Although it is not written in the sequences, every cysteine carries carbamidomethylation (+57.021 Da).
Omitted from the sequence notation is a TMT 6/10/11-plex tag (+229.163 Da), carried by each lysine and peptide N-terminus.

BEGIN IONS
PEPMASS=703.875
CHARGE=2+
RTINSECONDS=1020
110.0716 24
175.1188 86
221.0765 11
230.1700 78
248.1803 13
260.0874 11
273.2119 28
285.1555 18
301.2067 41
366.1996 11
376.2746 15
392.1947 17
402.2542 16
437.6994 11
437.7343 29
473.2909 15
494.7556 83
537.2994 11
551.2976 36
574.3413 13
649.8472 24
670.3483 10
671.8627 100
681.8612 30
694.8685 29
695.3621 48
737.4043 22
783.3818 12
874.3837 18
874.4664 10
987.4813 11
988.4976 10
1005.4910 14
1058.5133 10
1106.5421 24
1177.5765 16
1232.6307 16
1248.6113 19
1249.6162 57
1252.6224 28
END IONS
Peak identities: [(175.1188, "y1"), (670.3483, "y5"), (1005.4910, "y8"), (1106.5421, "y9"), (301.2067, "b1"), (402.2542, "b2"), (473.2909, "b3"), (574.3413, "b4"), (737.4043, "b5"), (874.4664, "b6"), (437.7343, "b6++"), (988.4976, "b7"), (494.7556, "b7++"), (551.2976, "b8++"), (1232.6307, "b9"), (987.4813, "y8-H2O"), (273.2119, "a1"), (694.8685, "parent-H2O++"), (695.3621, "parent-NH3++"), (110.0716, "immonium H"), (230.1700, "cleaved tag")]
Top candidate: ATATYHNIMR, probability 99%
Modified residues: only the fixed ones | Molecular formula: C58[13C]4H100N17[15N]O17S | Matched intensity: 60% | Cleavages seen: 9 of 9 | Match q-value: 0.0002 | Protein match: Flavin reductase family protein (DQK91_03870, A0A6P1ZL31) | Protein positions: 52-61 | Order not shown by the fragments: none

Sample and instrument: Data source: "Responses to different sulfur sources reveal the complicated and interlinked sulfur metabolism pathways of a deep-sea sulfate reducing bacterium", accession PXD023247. The biological source of the sample is Oceanidesulfovibrio marinus. A sulfate-reducing bacterium isolated from deep-sea cold seep sediment was grown in sulfate-reducing medium with different added sulfur sources (sulfate, thiosulfate, sulfite, sulfide) or incubated in situ at a cold seep versus the laboratory, and its proteome was compared by TMT-labelled quantitative proteomics. The runs are high-pH reverse-phase fractions of a pooled TMT-labelled peptide mixture. Conditions of this sample: run type: fraction series; strain: CS1; material: cells. Enzyme used for proteolysis: trypsin. For these measurements the instrument was Q Exactive Plus and fragmentation was done by HCD.